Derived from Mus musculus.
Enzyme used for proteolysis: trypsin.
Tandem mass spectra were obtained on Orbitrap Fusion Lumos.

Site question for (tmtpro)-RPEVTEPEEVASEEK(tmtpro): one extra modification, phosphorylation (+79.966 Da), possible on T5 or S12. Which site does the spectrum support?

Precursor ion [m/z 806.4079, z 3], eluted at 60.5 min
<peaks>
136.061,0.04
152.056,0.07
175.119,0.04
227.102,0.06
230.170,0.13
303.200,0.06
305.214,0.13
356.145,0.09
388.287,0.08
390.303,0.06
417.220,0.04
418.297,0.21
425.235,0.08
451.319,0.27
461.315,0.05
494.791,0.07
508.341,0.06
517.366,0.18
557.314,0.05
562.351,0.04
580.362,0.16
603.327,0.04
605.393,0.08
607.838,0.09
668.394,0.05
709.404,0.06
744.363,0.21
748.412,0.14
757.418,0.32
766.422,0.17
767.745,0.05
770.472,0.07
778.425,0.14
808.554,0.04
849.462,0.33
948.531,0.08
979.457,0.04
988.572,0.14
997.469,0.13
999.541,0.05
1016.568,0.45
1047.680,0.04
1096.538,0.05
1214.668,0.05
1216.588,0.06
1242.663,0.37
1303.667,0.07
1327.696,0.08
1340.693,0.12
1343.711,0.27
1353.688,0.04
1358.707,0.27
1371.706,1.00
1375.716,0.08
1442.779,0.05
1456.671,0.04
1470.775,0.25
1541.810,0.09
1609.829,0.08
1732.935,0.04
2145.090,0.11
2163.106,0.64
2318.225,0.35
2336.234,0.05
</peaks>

Ion(s) b6 at 1016.568, b8 at 1242.663 and b9 at 1371.706: match for S12, no match for T5. Assigned site S12: (tmtpro)-RPEVTEPEEVAS(ph)EEK(tmtpro).

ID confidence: 99%
Interpreted peaks: 227.102 [int(PE)]; 305.214 [whole tag]; 356.145 [int(EPE)]; 425.235 [y5-H3PO4(2+)]; 451.319 [y1]; 461.315 [b1]; 557.314 [b7(2+)]; 562.351 [y2-H2O]; 580.362 [y2]; 709.404 [y3]; 778.425 [y4-H3PO4]; 849.462 [y5-H3PO4]; 948.531 [y6-H3PO4]; 988.572 [a6]; 999.541 [b6-NH3]; 1016.568 [b6]; 1214.668 [a8]; 1242.663 [b8]; 1303.667 [y9-H3PO4]; 1343.711 [a9]; 1353.688 [b9-H2O]; 1371.706 [b9]; 1442.779 [a10]; 1470.775 [b10]; 1541.810 [b11]